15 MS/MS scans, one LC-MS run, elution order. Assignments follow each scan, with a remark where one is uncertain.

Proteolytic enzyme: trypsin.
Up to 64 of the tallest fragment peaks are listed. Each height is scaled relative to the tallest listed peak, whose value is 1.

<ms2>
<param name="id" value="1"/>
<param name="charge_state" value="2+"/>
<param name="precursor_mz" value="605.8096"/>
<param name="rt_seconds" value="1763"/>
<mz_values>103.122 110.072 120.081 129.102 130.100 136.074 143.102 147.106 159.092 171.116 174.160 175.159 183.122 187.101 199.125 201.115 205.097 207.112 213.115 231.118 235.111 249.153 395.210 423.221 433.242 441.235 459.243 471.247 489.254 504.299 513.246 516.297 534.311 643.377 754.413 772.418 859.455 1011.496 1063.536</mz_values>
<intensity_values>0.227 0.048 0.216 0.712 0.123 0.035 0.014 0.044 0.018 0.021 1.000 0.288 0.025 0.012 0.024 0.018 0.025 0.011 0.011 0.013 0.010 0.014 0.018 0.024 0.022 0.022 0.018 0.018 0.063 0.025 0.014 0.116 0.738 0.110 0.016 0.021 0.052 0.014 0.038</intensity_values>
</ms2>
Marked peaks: immonium F (120.081), y1-H2O (129.102), b2 (205.097), y4 (433.242), y6 (643.377), y7-H2O (754.413), y7 (772.418), y8 (859.455), y10 (1063.536)
Sequences that fit:
1. FGFSEPIASQK (very likely)
PTMs: none | Cleavage: one end was not made by the enzyme | Order taken from the database: P6-I7, A8-K11

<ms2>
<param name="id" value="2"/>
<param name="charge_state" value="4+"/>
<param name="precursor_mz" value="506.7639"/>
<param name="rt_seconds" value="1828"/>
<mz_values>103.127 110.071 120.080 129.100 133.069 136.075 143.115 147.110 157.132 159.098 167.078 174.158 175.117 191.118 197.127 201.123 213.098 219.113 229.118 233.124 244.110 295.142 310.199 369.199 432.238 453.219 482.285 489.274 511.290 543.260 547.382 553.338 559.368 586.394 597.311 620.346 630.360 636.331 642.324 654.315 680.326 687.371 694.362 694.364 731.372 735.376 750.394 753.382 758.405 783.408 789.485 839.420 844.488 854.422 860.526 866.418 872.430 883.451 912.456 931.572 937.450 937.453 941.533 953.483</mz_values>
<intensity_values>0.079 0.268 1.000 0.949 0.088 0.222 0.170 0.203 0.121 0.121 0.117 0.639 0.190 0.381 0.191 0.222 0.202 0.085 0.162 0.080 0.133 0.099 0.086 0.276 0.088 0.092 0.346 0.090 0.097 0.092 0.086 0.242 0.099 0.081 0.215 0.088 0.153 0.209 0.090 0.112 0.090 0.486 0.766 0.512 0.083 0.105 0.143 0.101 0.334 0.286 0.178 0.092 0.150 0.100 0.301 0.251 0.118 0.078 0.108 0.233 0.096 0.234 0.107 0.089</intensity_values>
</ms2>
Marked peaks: immonium H (110.071), immonium F (120.080), y1 (175.117), a2 (191.118), b2 (219.113), y3 (369.199), y4 (482.285), y5 (597.311), y6 (694.364), b8-H2O (854.422), y8 (866.418), b8 (872.430), y9 (937.450), b9-H2O (953.483)
Sequences that fit:
1. AFTTHINSVLAGDPDIGHR selected as M+3 (near certain)
PTMs: none | Order taken from the database: A1-F2, T3-S8, V9-L10, G12-D13, G17-H18

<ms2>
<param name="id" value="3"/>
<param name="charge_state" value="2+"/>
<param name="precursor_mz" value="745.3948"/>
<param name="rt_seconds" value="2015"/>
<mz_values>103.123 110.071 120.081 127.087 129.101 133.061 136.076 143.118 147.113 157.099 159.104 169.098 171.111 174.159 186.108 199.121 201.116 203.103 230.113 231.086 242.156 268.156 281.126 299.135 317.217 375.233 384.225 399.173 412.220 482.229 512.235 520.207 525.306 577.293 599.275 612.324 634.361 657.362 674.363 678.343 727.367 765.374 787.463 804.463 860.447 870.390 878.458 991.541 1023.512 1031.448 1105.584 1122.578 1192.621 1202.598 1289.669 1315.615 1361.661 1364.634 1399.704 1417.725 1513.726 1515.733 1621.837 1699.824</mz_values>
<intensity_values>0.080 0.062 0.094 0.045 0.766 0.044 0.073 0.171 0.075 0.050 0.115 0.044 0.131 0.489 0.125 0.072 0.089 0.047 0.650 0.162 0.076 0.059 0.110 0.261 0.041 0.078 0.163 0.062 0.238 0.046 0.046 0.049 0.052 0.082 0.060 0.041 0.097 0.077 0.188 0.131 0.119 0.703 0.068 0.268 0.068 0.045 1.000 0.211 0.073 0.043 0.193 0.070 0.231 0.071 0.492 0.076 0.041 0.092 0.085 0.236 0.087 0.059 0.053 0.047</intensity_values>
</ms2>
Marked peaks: PSN-H2O internal (281.126), PSN internal (299.135), y3 (375.233), LPSN internal (412.220), b5-NH3 (482.229), PSNII internal (525.306), y5 (577.293), y6 (678.343), y7 (765.374), y8-H2O (860.447), y8 (878.458), y9 (991.541), y10 (1105.584), y11 (1192.621), y12 (1289.669)
Sequences that fit:
1. SLPSNIISTSDVTR (near certain)
PTMs: none | Cleavage: one end was not made by the enzyme | Order taken from the database: S1-L2, S10-D11, V12-R14

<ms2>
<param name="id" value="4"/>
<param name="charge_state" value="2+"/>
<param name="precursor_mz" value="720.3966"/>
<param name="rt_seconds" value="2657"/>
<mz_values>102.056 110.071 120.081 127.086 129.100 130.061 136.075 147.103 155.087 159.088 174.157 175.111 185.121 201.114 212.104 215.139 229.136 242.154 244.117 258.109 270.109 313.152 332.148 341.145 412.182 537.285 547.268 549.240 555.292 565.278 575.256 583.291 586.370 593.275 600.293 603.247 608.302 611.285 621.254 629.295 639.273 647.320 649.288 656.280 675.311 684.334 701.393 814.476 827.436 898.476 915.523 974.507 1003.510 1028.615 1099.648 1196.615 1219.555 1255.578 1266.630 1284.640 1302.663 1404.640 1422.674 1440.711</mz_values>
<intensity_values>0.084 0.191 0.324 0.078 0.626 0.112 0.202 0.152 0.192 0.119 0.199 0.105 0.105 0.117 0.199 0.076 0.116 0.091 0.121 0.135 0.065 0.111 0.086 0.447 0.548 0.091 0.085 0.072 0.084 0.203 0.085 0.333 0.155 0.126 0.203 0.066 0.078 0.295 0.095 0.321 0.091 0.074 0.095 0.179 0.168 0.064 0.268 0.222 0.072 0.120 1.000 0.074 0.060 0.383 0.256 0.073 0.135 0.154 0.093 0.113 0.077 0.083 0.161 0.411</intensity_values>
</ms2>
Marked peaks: immonium E (102.056), a2 (127.086), b3 (212.104), GEA internal (258.109), a4 (313.152), b4 (341.145), b5 (412.182), y5 (586.370), b7-H2O (608.302), y6 (701.393), y7 (814.476), y8 (915.523), y9 (1028.615), y10 (1099.648)
Sequences that fit:
1. (+26)-AGGEAITLDQLAVR (very likely)
PTMs: an acetaldehyde adduct on the N-terminus | Order taken from the database: A1-G3, Q10-R14

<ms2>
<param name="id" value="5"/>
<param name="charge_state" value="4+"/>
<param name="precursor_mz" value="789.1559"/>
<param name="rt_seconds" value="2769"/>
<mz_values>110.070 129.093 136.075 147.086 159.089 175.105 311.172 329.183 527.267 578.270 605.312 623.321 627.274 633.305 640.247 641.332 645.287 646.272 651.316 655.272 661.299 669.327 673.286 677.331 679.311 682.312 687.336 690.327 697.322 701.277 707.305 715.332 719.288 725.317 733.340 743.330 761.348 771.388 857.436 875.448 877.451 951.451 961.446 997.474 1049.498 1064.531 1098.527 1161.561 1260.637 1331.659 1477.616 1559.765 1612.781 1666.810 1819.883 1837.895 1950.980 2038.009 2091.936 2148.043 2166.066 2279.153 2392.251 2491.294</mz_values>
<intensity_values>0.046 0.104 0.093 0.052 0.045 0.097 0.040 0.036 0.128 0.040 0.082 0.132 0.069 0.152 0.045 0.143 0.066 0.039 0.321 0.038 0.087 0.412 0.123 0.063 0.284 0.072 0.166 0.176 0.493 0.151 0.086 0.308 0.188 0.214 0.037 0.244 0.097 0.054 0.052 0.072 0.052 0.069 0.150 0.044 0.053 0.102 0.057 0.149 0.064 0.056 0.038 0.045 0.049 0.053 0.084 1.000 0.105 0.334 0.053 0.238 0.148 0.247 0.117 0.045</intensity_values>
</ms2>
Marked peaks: immonium H (110.070), immonium Y (136.075), LQS-H2O internal (311.172), LQS internal (329.183), y5 (527.267), PQGSHA internal (578.270), b8-H2O (645.287), y6 (690.327), y7-H2O (771.388), b10-H2O (857.436), b10 (875.448), y9 (961.446), y11 (1161.561), y12 (1260.637), y13 (1331.659), y16 (1612.781), y18-H2O (1819.883), y18 (1837.895), y19 (1950.980), y20 (2038.009), y21-H2O (2148.043), y21 (2166.066), y22 (2279.153), y23 (2392.251), y24 (2491.294)
Sequences that fit:
1. SSGSATTAVILQSLPQGSHAVSIGDVYGGTHR (very likely)
PTMs: none | Cleavage: one end was not made by the enzyme | Order taken from the database: S1-A8, P15-Q16, G17-H19, S22-I23, G24-V26, G28-R32

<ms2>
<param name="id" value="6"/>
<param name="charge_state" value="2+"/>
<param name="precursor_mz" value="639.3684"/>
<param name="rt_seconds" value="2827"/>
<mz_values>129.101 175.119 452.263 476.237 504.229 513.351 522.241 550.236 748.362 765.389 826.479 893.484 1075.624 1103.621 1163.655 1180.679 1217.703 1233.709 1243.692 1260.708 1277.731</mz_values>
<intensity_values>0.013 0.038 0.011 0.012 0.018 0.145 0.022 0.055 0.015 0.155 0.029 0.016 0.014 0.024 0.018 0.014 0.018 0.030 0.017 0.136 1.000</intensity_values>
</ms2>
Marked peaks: y1 (175.119), b4 (452.263), y4 (513.351), b7-NH3 (748.362), b7 (765.389), y7 (826.479), b8 (893.484), a10 (1075.624), b10 (1103.621), y10-NH3 (1163.655), y10 (1180.679), precursor (1277.731)
Sequences that fit:
1. PPTRPTDKPLR (near certain)
PTMs: none | Cleavage: one end was not made by the enzyme | Order taken from the database: P2-R4, P5-D7, P9-L10

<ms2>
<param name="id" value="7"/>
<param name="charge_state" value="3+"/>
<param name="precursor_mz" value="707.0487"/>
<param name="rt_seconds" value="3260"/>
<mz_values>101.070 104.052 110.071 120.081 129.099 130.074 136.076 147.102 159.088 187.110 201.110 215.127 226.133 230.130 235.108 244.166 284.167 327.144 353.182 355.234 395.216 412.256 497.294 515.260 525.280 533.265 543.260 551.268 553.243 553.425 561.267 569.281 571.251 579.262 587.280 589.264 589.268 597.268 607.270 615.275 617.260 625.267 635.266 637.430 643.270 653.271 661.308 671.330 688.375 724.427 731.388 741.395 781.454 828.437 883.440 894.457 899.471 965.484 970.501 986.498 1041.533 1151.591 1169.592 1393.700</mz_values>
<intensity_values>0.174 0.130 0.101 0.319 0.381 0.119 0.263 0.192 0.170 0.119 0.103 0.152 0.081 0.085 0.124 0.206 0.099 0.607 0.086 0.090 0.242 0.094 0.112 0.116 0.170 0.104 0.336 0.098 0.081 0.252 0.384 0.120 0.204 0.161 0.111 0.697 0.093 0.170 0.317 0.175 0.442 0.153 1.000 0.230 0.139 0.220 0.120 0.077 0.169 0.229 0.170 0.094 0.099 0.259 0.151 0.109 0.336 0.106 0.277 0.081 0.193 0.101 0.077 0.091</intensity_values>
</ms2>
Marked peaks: immonium Q (101.070), immonium M (104.052), immonium Y (136.076), y2 (244.166), y7 (731.388), b9 (781.454), y8 (894.457), y9 (965.484)
Sequences that fit:
1. IVLAGGAQAVAAMAYGTETVPK selected as M+1 (toss-up)

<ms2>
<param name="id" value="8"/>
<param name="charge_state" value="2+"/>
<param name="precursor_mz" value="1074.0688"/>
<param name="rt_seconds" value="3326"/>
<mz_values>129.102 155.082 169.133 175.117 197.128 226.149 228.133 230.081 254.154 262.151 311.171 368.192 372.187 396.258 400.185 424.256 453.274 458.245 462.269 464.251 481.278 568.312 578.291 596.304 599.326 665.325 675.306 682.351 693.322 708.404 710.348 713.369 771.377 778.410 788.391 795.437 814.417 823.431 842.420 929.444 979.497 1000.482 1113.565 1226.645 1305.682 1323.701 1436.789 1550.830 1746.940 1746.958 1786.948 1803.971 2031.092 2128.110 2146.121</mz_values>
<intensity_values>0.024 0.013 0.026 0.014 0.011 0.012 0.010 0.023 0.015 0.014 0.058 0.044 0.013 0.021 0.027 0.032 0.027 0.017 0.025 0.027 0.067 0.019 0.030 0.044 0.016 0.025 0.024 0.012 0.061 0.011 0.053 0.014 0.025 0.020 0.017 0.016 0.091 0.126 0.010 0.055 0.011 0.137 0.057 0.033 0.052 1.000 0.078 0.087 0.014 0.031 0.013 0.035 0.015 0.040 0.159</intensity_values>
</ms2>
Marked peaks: GP internal (155.082), PV-CO internal (169.133), y1 (175.117), PV internal (197.128), NI internal (228.133), y2 (262.151), PVN internal (311.171), GPVN internal (368.192), a5 (372.187), b5 (400.185), PVNI internal (424.256), y4 (462.269), a7 (568.312), b7-H2O (578.291), b7 (596.304), y5 (599.326), a8 (682.351), b8-NH3 (693.322), b8 (710.348), y6 (713.369), a9 (795.437), y7 (814.417), b9 (823.431), y8 (929.444), y9 (1000.482), y10 (1113.565), y11 (1226.645), y12-H2O (1305.682), y12 (1323.701), y13 (1436.789), y14 (1550.830), y16 (1746.958), y17-NH3 (1786.948), y17 (1803.971), y20 (2031.092), precursor (2146.121)
Sequences that fit:
1. DGGLGPVNIPLIADTNHSLSR selected as M+1 (near certain)
PTMs: none | Order taken from the database: G2-L4, P6-V7, S18-L19

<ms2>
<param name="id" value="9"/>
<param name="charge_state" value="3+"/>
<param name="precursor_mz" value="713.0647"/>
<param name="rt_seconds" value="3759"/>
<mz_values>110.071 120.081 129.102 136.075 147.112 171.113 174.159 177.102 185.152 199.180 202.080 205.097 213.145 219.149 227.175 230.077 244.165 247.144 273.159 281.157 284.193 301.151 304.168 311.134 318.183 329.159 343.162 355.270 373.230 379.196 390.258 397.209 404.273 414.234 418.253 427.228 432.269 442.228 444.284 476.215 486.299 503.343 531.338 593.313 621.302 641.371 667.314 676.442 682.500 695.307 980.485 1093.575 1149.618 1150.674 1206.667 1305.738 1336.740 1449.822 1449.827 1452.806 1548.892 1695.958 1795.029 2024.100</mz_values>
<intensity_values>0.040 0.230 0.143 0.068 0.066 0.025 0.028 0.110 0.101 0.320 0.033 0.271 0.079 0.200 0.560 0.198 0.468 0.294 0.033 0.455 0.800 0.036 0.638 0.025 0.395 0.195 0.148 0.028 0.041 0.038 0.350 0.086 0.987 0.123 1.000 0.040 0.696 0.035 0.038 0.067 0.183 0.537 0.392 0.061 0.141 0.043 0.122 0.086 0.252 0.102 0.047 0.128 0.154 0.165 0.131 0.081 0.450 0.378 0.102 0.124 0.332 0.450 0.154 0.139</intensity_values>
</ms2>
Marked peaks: immonium F (120.081), y1-H2O (129.102), y1 (147.112), y2 (244.165), b3 (343.162), IGEP internal (397.209), a4 (414.234), b4 (442.228), y4 (444.284), N(deam)NVF internal (476.215), y10 (1150.674), y12 (1336.740), y13 (1449.822), y14 (1548.892), y15 (1695.958), y16 (1795.029), y18 (2024.100)
Sequences that fit:
1. LN(deam)NVFVIGEPGRPWISLPK (likely)
2. LNN(deam)VFVIGEPGRPWISLPK (long shot)
These differ only in where the modification sits.

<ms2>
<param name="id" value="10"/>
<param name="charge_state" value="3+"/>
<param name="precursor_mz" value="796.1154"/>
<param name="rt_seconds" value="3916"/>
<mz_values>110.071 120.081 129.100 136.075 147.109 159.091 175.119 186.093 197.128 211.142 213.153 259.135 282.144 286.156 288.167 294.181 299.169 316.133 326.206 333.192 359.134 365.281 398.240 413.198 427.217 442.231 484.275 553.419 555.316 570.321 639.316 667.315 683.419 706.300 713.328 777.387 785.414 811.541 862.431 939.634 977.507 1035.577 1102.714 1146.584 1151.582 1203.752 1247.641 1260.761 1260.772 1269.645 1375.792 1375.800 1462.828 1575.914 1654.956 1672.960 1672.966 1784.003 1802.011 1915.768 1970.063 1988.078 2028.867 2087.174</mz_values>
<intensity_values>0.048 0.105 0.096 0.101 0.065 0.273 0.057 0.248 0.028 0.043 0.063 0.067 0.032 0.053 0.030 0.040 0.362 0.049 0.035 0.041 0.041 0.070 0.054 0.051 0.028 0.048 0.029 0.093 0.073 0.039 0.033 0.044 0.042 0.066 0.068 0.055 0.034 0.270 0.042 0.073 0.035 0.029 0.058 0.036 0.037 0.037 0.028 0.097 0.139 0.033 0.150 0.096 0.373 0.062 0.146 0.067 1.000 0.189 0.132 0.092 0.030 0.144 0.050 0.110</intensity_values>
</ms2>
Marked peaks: immonium Y (136.075), immonium W (159.091), y1 (175.119), PL internal (211.142), b3-NH3 (282.144), VW internal (286.156), b3 (299.169), b4 (398.240), EPLS internal (427.217), y7 (811.541), y8 (939.634), y18-NH3^2 (1035.577), y9 (1102.714), y10 (1203.752), y11 (1260.772), y12 (1375.792), y13 (1462.828), y14 (1575.914), y15-H2O (1654.956), y15 (1672.966), y16-H2O (1784.003), y16 (1802.011), y17-H2O (1970.063), y17 (1988.078), y18 (2087.174)
Sequences that fit:
1. NAIVWEPLSN(deam)GTYKPTLVLLR selected as M+1 (very likely)
PTMs: deamidation on N10 | Order taken from the database: N1-I3, P15-L20

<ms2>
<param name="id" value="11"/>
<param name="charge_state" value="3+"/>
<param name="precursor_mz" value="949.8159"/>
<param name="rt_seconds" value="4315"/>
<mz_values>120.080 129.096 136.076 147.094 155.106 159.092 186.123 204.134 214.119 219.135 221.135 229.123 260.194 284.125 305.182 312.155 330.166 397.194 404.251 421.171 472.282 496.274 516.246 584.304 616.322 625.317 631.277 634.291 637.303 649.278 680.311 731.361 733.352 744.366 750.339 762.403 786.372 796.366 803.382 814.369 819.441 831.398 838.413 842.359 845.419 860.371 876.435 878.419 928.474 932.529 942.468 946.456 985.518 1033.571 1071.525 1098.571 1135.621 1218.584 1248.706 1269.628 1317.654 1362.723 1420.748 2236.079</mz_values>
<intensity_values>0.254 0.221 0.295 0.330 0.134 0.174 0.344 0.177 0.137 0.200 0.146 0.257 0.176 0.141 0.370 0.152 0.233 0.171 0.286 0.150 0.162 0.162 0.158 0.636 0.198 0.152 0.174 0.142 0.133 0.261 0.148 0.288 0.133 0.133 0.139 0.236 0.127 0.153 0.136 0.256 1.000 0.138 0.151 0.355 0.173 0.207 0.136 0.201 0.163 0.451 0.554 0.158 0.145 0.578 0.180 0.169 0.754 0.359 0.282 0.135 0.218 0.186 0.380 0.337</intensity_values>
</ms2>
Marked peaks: immonium F (120.080), y5 (584.304), y7 (845.419), y8 (942.468), y9 (1071.525), y10 (1218.584), y11 (1317.654)
Sequences that fit:
1. LPTAAVFDLGGGSTQIVFEPNFPPNEK selected as M+2 (toss-up)
2. LPTAAVFDLGGGSTQ(deam)IVFEPNFPPNEK selected as M+1 (toss-up)
The extra dalton could be deamidation or an isotope peak.

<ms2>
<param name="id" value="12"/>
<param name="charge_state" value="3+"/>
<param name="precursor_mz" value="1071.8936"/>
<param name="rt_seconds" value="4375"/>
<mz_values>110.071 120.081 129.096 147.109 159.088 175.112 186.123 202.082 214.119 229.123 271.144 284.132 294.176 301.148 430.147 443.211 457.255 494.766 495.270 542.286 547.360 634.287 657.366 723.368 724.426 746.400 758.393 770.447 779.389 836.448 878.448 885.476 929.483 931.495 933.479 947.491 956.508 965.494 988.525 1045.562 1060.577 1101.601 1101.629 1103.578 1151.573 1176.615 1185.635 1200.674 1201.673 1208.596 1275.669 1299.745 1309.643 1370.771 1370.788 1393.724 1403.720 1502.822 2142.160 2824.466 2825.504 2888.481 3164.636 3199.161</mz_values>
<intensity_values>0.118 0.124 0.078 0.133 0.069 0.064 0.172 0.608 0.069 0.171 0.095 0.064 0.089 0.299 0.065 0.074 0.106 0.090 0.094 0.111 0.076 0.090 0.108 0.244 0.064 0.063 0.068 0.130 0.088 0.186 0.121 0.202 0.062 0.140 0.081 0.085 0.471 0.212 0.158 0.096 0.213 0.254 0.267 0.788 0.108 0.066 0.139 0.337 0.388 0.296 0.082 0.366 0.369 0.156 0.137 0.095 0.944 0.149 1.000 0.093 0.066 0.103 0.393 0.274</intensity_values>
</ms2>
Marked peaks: immonium H (110.071), immonium F (120.081), VGG internal (214.119), b10-H2O^2 (457.255), b11^2 (494.766), b11^2+i (495.270), y7 (723.368), y8 (836.448), b10 (931.495), y9-H2O (947.491), y9 (965.494), b11 (988.525), y21-H2O^2 (1103.578), y23^2 (1176.615), y11-H2O (1208.596), y12-H2O (1309.643), b28-H2O^2 (1403.720), b28 (2824.466), y29 (2888.481)
Sequences that fit:
1. LPLVGGHEGAGVVVAKGEN(deam)VTNFEIGDYAGIK selected as M+2 (likely)
2. LPLVGGHEGAGVVVAKGENVTN(deam)FEIGDYAGIK selected as M+2 (long shot)

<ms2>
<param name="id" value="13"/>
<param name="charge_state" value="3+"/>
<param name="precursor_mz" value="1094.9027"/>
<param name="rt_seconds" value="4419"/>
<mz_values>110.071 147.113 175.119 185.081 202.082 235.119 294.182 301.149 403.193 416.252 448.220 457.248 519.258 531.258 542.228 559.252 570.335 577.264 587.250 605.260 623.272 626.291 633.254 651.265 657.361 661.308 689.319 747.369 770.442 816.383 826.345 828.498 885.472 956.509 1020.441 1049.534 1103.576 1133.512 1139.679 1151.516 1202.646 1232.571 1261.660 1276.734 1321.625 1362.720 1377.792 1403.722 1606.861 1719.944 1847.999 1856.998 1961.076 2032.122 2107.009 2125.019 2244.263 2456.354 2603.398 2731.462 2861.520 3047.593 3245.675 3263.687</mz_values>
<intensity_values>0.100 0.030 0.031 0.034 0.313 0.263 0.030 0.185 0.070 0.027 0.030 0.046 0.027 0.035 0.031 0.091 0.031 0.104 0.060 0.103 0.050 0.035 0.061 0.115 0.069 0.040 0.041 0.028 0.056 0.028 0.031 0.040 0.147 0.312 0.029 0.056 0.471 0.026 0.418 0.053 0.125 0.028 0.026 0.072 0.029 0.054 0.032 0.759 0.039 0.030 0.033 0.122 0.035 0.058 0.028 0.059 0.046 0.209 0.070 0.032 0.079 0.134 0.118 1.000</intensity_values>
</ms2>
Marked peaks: immonium H (110.071), y1 (175.119), b2 (235.119), b3-H2O (403.193), PWEE internal (542.228), y10^2 (570.335), b11^2 (661.308), b6 (826.345), y7 (828.498), b8-H2O (1020.441), b9-H2O (1133.512), y10 (1139.679), b9 (1151.516), b10-H2O (1232.571), y11 (1276.734), b11 (1321.625), y12 (1377.792), y14 (1606.861), y15 (1719.944), y16 (1847.999), y17 (1961.076), y18 (2032.122), b18-H2O (2125.019), y20 (2244.263), y22 (2456.354), y23 (2603.398), y25 (2861.520), y26 (3047.593)
Sequences that fit:
1. HPWEEFPDLVAIQLNDTHPTLAIVELQR selected as M+1 (near certain)
PTMs: none | Order taken from the database: H1-P2, P7-D8, N15-D16, P19-L21, A22-Q27

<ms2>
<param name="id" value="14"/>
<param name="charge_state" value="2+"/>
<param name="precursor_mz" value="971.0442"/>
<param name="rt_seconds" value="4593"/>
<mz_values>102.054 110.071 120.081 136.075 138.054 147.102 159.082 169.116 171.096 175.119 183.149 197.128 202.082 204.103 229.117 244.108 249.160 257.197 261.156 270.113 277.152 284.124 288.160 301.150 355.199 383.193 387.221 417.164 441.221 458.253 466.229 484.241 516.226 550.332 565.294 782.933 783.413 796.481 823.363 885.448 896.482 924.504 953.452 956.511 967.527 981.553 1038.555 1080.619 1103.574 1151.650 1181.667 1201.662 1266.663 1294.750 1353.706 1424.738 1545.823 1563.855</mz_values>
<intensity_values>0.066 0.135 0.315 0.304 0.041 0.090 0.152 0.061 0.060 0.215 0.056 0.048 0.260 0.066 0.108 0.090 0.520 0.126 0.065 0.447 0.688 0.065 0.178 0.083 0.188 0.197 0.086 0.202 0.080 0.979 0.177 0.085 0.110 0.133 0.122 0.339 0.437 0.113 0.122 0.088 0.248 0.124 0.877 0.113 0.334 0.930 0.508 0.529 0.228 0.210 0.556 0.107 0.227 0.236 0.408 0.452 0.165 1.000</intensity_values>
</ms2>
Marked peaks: immonium F (120.081), immonium Y (136.075), y1 (175.119), a2 (249.160), b2 (277.152), PGDL internal (383.193), PGDLT internal (484.241), y4 (550.332), y6 (796.481), y8 (981.553), y9 (1080.619), y10 (1181.667), y11 (1294.750), y14-H2O (1545.823), y14 (1563.855)
Sequences that fit:
1. YLVPGDLTVGQFVYVIR selected as M+2 (near certain)
PTMs: none | Order taken from the database: Y1-L2, P4-D6, G10-Q11, F12-V13, Y14-I16

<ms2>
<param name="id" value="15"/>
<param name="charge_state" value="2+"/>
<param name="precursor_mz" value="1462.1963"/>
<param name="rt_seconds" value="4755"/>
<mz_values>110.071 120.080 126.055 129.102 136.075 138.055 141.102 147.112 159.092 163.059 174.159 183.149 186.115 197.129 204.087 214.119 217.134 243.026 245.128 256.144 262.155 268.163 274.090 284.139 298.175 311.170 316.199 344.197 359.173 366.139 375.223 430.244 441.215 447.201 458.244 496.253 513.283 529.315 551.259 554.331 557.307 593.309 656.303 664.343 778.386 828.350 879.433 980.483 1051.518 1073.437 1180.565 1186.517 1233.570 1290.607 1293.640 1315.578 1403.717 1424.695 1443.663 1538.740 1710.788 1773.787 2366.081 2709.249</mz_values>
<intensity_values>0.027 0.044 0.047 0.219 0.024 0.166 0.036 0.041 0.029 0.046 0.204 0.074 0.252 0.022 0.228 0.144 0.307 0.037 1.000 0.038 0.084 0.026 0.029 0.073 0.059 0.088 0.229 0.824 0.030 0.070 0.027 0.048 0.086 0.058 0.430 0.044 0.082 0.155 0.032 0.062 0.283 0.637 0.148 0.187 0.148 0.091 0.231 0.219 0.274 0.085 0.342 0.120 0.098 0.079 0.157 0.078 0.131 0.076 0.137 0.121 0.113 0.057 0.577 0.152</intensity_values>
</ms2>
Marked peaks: immonium F (120.080), y1-H2O (129.102), immonium Y (136.075), y1 (147.112), immonium W (159.092), VP internal (197.129), b2 (214.119), PF-CO internal (217.134), PF internal (245.128), PW-CO internal (256.144), PW internal (284.139), PIS internal (298.175), b3 (311.170), VPF internal (344.197), NMI internal (359.173), a4 (430.244), b4-NH3 (441.215), PWY internal (447.201), b4 (458.244), y3 (496.253), a5 (529.315), PFVPI internal (554.331), b5 (557.307), y4 (593.309), PISGWN(deam) internal (656.303), y5 (664.343), y6 (778.386), y7 (879.433), y8 (980.483), y9 (1051.518), y10 (1180.565), y11 (1293.640), y12 (1424.695), y13 (1538.740), y15 (1710.788), y21 (2366.081), y24 (2709.249)
Sequences that fit:
1. NVPFVPISGWN(deam)GDNMIEATTNAPWYK selected as M+1 (very likely)
PTMs: deamidation on N11 | Order taken from the database: N1-V2, P6-N11, G12-D13, W24-Y25